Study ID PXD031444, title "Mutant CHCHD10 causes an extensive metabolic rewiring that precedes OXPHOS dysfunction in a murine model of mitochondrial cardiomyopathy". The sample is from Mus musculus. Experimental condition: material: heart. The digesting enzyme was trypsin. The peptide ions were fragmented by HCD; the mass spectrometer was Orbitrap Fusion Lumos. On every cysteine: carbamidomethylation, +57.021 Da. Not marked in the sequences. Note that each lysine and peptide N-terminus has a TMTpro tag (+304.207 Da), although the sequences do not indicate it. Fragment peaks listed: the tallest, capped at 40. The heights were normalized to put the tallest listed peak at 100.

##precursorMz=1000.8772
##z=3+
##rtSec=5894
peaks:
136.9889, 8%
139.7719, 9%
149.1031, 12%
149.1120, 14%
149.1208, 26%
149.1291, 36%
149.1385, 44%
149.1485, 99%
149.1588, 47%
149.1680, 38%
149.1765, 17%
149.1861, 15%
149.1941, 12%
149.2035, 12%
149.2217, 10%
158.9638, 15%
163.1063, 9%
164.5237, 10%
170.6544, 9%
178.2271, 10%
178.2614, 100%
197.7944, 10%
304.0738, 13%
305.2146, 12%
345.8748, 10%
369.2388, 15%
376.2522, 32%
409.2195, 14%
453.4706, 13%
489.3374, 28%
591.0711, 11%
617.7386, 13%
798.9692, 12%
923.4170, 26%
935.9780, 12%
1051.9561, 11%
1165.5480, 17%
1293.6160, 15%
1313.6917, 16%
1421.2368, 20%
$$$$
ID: AILTESENKLQELGQEAEAYR
Match confidence: 90%
Runners-up: none close
Mods: only the fixed ones | Calculated mass: 2999.6061 Da | Mass error: +1.2 ppm | Backbone bonds with an ion: 6 of 20 | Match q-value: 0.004 | Protein match: Golgin subfamily A member 4 (Golga4, Q91VW5) | Protein positions: 566-586 | Taxon: Mus musculus | Neutral mass: 2999.610 Da | Stretches of unproven order: L3-L10, E12-L13, G14-E18, A19-R21
Annotation: {"y3": 409.22, "y8": 923.42, "y10": 1165.55, "y11": 1293.62, "b1": 376.25, "b2": 489.34, "intact tag": 305.21}